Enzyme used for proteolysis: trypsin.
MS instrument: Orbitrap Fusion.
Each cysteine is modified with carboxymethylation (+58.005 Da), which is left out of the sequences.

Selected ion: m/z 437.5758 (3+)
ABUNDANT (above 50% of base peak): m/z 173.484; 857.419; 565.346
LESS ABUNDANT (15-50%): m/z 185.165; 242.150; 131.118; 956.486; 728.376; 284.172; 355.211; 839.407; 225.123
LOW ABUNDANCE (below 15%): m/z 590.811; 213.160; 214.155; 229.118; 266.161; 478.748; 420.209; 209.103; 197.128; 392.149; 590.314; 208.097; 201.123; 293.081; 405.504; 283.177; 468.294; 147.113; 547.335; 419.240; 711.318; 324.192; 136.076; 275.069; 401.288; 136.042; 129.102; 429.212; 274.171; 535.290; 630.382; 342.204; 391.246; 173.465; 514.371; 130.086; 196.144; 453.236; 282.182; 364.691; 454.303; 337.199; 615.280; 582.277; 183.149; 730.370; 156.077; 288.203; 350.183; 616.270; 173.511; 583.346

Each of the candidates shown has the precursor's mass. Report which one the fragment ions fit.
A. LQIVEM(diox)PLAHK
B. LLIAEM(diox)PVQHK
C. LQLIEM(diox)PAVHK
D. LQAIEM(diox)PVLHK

(A)
Matched b and y ions stand at 16 for A, 2 for B, 6 for C and 4 for D.

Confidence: highly likely
What each peak is:
y1-18	129.102
y1-17	130.086
y1	147.113
internal IV-28	185.165
internal VE-28	201.123
internal AH	209.103
internal IV	213.160
a2	214.155
b2-17	225.123
internal VE	229.118
b2	242.150
y2-18	266.161
internal EM(diox)-18	275.069
internal PLA	282.182
y5^2	283.177
y2	284.172
internal EM(diox)	293.081
internal IVE-18	324.192
y3-18	337.199
internal IVE	342.204
y3	355.211
y6^2	364.691
internal VEM(diox)	392.149
internal PLAH	419.240
y7-18^2	420.209
y7^2	429.212
b4	454.303
y4	468.294
y8^2	478.748
y9^2	535.290
y5	565.346
b5	583.346
y10-18^2	590.314
y10-17^2	590.811
y6	728.376
y7-18	839.407
y7	857.419
y8	956.486